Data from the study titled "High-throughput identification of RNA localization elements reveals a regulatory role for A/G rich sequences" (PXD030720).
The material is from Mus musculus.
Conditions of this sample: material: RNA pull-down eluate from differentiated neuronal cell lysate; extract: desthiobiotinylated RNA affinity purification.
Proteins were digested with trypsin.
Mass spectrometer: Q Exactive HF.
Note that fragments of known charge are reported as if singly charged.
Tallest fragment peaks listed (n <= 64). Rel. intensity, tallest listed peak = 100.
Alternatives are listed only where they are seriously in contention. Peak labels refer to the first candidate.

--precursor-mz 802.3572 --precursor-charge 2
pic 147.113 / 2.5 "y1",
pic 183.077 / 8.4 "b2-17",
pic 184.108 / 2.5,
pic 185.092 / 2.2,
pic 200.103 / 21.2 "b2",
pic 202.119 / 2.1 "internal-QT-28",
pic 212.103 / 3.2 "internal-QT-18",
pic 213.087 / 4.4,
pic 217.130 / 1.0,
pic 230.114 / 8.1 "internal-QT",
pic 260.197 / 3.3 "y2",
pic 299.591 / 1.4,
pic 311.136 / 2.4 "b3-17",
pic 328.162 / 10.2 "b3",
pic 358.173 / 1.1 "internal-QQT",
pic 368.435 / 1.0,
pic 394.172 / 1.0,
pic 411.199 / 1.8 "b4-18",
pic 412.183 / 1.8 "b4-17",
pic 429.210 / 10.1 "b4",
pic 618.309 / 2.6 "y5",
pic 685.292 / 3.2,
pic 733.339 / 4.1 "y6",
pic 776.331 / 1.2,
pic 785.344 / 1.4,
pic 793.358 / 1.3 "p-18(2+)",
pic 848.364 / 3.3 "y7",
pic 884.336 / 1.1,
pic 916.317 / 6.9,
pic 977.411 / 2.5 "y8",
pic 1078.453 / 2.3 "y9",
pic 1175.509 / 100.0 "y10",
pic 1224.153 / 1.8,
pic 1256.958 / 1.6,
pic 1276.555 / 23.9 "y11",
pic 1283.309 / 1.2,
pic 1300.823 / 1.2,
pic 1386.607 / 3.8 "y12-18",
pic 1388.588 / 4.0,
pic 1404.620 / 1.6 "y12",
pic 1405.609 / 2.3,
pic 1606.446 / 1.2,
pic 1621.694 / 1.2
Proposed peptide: AQQTPTEDDNEDLK
Match probability: 99%
Other possibilities: nothing close
Modified residues: none | Molecular formula: C64H102N18O30 | Theoretical neutral mass: 1602.7009 Da | Intensity explained: 84% | Bonds covered: 10 of 13 | Protein's organism: Mus musculus | Observed mass: 1602.700 Da | Order not shown by the fragments: A1-Q2, N10-D12